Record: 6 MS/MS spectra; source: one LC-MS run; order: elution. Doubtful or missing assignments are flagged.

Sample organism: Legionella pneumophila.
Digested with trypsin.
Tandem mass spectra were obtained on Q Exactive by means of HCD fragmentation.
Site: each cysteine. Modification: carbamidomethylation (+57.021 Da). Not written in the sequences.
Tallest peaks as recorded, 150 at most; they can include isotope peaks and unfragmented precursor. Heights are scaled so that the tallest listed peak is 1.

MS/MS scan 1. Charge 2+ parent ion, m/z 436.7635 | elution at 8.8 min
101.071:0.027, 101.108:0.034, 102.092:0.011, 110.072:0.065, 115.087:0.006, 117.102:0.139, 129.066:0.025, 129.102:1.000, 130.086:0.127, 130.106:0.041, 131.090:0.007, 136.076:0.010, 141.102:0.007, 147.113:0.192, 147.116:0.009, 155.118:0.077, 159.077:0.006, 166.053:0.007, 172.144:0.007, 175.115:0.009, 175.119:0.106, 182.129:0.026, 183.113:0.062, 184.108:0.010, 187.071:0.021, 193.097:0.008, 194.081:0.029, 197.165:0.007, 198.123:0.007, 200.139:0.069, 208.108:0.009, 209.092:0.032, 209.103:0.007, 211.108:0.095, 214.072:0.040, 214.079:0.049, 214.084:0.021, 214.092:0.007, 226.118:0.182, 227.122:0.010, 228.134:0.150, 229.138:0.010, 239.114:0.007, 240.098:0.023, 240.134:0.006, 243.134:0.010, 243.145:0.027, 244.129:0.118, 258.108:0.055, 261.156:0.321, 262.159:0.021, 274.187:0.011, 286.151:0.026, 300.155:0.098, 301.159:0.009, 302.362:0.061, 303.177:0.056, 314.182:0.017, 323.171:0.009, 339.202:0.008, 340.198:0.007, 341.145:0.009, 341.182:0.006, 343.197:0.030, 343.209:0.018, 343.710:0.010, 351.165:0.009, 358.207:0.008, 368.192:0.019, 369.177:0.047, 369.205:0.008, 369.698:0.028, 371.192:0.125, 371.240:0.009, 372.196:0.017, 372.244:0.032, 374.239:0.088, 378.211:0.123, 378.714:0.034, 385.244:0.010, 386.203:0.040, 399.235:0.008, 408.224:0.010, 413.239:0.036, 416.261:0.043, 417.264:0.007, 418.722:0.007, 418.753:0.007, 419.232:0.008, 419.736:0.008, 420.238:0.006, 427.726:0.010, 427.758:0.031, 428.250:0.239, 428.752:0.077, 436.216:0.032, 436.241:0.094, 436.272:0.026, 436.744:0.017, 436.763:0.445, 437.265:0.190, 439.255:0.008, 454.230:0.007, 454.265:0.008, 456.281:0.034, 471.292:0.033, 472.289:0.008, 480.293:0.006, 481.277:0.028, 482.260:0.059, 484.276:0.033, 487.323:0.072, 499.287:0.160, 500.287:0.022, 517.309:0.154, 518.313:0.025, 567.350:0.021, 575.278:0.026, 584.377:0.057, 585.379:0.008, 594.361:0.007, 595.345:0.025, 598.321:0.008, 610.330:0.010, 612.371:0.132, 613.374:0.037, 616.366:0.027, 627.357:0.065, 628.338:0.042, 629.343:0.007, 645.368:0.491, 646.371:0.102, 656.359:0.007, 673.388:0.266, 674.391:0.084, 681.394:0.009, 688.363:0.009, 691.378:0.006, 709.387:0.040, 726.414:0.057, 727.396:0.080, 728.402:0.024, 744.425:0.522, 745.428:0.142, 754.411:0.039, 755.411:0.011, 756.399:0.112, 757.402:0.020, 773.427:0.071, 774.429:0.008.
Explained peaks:
147.113,y1 +K
261.156,y2 +N
374.239,y3 +L
673.388,y6 +LDA
744.425,y7 +A
200.139,b2 +KA
428.250,b4 +LD
499.287,b5 +A
612.371,b6 +L
726.414,b7 +N
129.102,y1-H2O
130.086,y1-NH3
243.145,y2-H2O
244.129,y2-NH3
656.359,y6-NH3
727.396,y7-NH3
182.129,b2-H2O
183.113,b2-NH3
481.277,b5-H2O
482.260,b5-NH3
594.361,b6-H2O
595.345,b6-NH3
709.387,b7-NH3
101.108,a1
172.144,a2
471.292,a5
584.377,a6
427.758,parent-H2O++
436.763,parent++
300.155,internal-ALD
371.192,internal-ALDA
413.239,internal-LDAL
130.106,y1-H2O isotope
131.090,y1-NH3 isotope
262.159,y2 isotope
301.159,internal-ALD isotope
372.196,internal-ALDA isotope
437.265,parent++ isotope
500.287,b5 isotope
585.379,a6 isotope
613.374,b6 isotope
674.391,y6 isotope
728.402,y7-NH3 isotope
745.428,y7 isotope
Rank 1: KALDALNK
ID confidence: 0.95

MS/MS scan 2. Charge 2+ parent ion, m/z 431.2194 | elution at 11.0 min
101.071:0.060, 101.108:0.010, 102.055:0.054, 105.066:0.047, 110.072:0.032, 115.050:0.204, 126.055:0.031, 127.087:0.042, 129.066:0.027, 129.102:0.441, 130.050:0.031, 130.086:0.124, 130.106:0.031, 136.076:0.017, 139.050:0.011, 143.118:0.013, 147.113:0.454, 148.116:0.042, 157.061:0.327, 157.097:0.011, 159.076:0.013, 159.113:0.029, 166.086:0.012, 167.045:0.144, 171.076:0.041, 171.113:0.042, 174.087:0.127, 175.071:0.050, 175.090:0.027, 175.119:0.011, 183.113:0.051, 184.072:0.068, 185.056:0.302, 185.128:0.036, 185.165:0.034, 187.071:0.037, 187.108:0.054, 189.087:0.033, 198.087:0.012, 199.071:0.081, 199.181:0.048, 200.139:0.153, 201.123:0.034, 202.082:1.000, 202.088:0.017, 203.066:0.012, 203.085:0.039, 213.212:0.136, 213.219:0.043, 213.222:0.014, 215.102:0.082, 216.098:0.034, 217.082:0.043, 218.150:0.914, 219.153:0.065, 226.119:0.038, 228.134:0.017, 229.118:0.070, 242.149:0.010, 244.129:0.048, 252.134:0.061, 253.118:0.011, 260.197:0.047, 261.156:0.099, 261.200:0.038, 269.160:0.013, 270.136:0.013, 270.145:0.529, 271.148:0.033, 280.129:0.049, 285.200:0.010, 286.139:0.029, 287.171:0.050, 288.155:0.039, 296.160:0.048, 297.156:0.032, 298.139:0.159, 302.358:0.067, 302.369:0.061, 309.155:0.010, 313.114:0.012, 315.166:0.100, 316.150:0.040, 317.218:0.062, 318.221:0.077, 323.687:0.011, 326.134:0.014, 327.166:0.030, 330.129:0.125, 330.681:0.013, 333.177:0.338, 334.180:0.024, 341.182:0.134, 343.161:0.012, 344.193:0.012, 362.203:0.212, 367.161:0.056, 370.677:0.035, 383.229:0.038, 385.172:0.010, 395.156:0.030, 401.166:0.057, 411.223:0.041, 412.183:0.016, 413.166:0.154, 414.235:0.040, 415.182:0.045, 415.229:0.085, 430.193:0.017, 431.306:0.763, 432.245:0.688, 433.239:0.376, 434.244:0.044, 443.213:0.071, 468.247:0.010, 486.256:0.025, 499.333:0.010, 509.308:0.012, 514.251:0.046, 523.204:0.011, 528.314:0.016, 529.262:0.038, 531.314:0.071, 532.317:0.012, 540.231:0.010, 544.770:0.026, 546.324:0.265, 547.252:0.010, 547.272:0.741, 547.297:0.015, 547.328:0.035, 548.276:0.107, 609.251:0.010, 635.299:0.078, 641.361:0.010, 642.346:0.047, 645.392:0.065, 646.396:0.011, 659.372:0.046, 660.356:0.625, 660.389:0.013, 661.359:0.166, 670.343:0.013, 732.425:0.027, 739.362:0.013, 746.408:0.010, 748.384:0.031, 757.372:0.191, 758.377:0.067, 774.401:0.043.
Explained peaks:
147.113,y1 +K
218.150,y2 +A
333.177,y3 +D
547.272,y5 +DV
660.356,y6 +L
330.681,y6++
774.401,y7 +N
202.082,b2 +SN
315.166,b3 +L
529.262,b5 +DV
129.102,y1-H2O
130.086,y1-NH3
200.139,y2-H2O
201.123,y2-NH3
316.150,y3-NH3
414.235,y4-H2O
642.346,y6-H2O
757.372,y7-NH3
184.072,b2-H2O
185.056,b2-NH3
297.156,b3-H2O
298.139,b3-NH3
412.183,b4-H2O
413.166,b4-NH3
174.087,a2
287.171,a3
159.076,internal-DA-CO
187.071,internal-DA
187.108,internal-DV-CO
215.102,internal-DV
228.134,internal-NL
229.118,internal-LD
286.139,internal-VDA
330.129,internal-DVD
343.161,internal-NLD
401.166,internal-DVDA
443.213,internal-LDVD
101.108,imm K
130.106,y1-H2O isotope
148.116,y1 isotope
175.090,a2 isotope
203.085,b2 isotope
219.153,y2 isotope
334.180,y3 isotope
548.276,y5 isotope
661.359,y6 isotope
758.377,y7-NH3 isotope
Rank 1: SNLDVDAK
ID confidence: 0.90

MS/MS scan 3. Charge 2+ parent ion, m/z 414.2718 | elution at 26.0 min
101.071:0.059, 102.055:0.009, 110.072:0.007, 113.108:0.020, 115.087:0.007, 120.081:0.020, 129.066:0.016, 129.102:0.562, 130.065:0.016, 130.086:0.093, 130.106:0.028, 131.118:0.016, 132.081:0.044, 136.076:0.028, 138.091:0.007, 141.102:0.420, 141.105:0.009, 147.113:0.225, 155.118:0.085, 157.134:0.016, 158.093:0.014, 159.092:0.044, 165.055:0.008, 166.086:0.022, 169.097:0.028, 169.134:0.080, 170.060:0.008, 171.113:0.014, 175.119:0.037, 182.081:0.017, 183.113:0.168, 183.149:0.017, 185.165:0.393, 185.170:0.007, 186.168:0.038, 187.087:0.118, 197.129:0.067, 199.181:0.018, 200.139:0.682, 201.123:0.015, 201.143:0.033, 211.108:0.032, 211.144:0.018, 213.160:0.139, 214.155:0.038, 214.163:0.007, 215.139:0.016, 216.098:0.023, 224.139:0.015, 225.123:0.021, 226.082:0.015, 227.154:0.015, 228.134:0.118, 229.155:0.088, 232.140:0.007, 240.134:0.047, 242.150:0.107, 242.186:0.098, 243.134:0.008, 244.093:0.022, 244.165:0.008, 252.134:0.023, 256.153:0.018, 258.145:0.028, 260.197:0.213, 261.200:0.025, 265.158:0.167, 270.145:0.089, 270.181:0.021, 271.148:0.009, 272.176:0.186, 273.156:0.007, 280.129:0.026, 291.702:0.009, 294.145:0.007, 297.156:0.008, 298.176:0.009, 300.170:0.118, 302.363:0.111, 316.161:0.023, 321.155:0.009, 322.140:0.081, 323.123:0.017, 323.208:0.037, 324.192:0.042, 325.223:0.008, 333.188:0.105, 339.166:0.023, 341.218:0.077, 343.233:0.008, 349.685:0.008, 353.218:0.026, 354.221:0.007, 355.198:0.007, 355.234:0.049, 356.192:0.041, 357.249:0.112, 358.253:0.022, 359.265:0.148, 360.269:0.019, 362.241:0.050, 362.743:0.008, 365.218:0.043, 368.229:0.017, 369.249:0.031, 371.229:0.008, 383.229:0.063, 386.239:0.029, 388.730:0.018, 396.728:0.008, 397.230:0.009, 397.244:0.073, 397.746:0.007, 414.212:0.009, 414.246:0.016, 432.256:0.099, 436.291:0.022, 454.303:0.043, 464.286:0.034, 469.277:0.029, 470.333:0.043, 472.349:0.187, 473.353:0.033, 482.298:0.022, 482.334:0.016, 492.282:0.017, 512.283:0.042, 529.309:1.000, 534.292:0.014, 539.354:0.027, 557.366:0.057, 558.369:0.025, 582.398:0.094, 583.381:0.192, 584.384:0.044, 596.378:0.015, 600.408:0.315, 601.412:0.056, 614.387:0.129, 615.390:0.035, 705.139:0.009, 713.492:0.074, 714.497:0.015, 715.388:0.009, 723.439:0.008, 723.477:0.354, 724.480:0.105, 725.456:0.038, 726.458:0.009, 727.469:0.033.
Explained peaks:
147.113,y1 +K
260.197,y2 +L
359.265,y3 +V
472.349,y4 +I
600.408,y5 +Q
713.492,y6 +L
357.249,y6++
228.134,b2 +NL
356.192,b3 +Q
469.277,b4 +I
129.102,y1-H2O
130.086,y1-NH3
242.186,y2-H2O
583.381,y5-NH3
211.108,b2-NH3
339.166,b3-NH3
200.139,a2
341.218,internal-QIV
355.234,internal-LQI
454.303,internal-LQIV
101.071,imm Q
130.106,y1-H2O isotope
201.143,a2 isotope
261.200,y2 isotope
360.269,y3 isotope
473.353,y4 isotope
584.384,y5-NH3 isotope
601.412,y5 isotope
714.497,y6 isotope
Rank 1: NLQIVLK
ID confidence: 0.95

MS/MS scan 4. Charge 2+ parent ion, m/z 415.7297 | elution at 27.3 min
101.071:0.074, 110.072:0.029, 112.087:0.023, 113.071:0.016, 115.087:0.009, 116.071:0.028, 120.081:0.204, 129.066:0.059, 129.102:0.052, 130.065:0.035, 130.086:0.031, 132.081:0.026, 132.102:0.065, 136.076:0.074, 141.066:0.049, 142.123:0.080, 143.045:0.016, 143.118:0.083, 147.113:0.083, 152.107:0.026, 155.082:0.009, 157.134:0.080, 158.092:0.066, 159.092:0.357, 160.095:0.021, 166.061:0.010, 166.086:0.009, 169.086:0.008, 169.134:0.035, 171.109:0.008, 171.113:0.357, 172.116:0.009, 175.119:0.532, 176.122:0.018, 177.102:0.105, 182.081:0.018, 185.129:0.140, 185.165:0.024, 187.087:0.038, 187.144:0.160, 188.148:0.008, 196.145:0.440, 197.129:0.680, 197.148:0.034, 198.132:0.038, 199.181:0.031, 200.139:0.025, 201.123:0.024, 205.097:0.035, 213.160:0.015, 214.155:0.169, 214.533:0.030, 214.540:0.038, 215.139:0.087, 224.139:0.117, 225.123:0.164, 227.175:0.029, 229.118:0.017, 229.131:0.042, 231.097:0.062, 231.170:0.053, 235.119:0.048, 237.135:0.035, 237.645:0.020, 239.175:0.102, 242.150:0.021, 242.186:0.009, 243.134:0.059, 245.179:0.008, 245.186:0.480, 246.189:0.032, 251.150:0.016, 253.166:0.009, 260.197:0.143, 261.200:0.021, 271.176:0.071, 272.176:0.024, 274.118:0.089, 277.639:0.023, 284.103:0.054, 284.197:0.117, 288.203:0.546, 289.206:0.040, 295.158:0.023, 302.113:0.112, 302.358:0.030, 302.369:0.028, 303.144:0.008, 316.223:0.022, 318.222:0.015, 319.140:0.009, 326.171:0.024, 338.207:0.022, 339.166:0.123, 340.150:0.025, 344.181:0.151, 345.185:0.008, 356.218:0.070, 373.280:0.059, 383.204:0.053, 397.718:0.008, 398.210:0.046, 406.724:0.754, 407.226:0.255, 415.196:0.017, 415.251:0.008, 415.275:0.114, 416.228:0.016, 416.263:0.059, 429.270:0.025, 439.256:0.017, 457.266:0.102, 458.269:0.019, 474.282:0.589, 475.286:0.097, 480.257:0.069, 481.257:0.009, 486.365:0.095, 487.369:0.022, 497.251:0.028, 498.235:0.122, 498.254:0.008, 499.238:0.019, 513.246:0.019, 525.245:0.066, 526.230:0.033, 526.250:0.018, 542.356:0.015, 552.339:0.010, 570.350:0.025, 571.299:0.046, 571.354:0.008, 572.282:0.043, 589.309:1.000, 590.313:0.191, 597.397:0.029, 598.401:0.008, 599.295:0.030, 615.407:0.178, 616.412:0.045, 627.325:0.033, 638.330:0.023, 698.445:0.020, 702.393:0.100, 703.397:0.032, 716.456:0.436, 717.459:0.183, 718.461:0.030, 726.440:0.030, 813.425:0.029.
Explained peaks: no assignments
Rank 1: no confident match

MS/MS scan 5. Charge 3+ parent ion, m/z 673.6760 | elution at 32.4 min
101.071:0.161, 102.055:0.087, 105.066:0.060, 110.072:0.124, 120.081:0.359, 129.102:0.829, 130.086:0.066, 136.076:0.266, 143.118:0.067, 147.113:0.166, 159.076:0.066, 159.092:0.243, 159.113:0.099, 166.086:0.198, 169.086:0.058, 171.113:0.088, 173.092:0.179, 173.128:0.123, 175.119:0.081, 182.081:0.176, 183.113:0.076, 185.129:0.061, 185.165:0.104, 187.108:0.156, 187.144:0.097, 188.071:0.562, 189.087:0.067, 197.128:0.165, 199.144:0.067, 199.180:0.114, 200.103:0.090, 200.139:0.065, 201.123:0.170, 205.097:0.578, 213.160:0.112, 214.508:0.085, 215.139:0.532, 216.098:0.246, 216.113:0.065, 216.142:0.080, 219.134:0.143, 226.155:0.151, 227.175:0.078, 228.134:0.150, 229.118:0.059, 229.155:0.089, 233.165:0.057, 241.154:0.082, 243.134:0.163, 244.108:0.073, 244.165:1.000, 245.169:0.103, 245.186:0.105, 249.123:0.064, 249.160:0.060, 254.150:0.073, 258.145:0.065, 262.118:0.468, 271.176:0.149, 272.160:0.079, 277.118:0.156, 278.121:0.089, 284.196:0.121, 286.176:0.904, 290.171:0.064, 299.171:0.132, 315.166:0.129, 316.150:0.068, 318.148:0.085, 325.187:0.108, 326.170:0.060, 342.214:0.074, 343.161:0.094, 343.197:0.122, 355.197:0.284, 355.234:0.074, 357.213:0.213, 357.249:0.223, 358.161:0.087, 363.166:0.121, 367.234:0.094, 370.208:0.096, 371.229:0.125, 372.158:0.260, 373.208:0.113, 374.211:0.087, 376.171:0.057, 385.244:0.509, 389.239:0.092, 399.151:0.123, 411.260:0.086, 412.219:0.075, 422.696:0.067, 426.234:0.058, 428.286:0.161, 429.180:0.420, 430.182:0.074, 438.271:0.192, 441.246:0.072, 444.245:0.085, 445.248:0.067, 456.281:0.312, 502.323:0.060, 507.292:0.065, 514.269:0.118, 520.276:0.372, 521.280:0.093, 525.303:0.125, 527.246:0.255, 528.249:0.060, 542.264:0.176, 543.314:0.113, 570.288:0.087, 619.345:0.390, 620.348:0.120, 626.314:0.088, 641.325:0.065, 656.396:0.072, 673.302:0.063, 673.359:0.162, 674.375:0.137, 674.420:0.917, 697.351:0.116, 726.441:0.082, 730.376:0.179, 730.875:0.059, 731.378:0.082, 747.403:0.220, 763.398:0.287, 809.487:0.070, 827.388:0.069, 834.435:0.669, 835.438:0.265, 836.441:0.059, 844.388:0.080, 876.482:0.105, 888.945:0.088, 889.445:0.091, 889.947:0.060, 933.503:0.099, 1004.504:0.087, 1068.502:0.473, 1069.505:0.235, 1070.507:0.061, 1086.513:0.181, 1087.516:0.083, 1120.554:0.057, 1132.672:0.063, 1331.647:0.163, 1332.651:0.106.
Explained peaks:
147.113,y1 +K
244.165,y2 +P
373.208,y3 +E
187.108,y3++
520.276,y4 +F
619.345,y5 +V
747.403,y6 +Q
834.435,y7 +S
933.503,y8 +V
1331.647,y12
730.376,y13++ +K
888.945,y16++ +M[+15.9949]GL
243.134,b2 +EL
1086.513,b10
129.102,y1-H2O
130.086,y1-NH3
226.155,y2-H2O
355.197,y3-H2O
326.170,b3-CH4SO
372.158,b3-H2O
429.180,b4-H2O
542.264,b5-H2O
1068.502,b10-H2O
102.055,a1
215.139,a2
315.166,internal-VSQ
318.148,internal-LM[+15.9949]G
399.151,internal-PDAD
412.219,internal-KPDA
101.071,imm Q
120.081,imm F
216.142,a2 isotope
245.169,y2 isotope
430.182,b4-H2O isotope
521.280,y4 isotope
620.348,y5 isotope
730.875,y13++ isotope
731.378,y13++ 2nd isotope
835.438,y7 isotope
836.441,y7 2nd isotope
889.445,y16++ isotope
889.947,y16++ 2nd isotope
1069.505,b10-H2O isotope
1070.507,b10-H2O 2nd isotope
1087.516,b10 isotope
1332.651,y12 isotope
Rank 1: ELM[+15.9949]GLKPDADVSQVFEPK
ID confidence: 0.99

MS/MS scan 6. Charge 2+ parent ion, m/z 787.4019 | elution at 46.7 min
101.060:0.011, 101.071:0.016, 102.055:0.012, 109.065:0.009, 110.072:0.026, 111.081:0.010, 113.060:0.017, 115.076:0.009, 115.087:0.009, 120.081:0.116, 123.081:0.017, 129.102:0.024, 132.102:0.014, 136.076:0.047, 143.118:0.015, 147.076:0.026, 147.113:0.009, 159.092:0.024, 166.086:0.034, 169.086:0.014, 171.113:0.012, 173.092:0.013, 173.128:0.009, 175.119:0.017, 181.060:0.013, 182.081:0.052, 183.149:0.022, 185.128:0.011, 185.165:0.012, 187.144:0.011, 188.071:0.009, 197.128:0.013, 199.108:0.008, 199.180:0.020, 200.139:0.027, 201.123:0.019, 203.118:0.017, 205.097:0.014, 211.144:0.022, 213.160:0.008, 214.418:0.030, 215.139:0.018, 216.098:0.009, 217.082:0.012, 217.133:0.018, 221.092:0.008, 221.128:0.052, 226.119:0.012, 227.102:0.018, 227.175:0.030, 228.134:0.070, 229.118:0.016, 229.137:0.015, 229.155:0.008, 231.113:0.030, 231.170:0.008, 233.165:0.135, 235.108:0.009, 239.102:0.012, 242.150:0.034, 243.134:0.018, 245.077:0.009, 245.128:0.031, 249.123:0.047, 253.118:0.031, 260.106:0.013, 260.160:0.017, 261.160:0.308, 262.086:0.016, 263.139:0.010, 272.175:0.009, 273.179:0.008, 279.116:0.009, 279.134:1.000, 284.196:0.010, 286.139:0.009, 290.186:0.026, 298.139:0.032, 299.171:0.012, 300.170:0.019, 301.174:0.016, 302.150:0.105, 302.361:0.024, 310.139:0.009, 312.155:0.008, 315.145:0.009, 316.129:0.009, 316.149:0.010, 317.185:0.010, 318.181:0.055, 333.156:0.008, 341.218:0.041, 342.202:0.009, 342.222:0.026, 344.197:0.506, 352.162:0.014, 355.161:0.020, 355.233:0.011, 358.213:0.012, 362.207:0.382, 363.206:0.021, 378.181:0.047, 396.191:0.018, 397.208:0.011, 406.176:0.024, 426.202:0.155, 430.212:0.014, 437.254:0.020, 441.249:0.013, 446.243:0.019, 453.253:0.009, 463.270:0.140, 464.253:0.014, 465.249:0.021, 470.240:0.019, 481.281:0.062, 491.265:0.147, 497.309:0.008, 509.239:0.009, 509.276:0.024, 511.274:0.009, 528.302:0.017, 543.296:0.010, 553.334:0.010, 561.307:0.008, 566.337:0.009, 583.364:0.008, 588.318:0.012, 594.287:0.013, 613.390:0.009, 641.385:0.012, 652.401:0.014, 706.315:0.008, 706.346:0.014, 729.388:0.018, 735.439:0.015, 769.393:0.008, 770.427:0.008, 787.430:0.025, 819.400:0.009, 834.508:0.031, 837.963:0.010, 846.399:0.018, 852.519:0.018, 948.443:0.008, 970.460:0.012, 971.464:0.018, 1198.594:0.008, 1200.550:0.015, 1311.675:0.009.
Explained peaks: no assignments
Rank 1: unassigned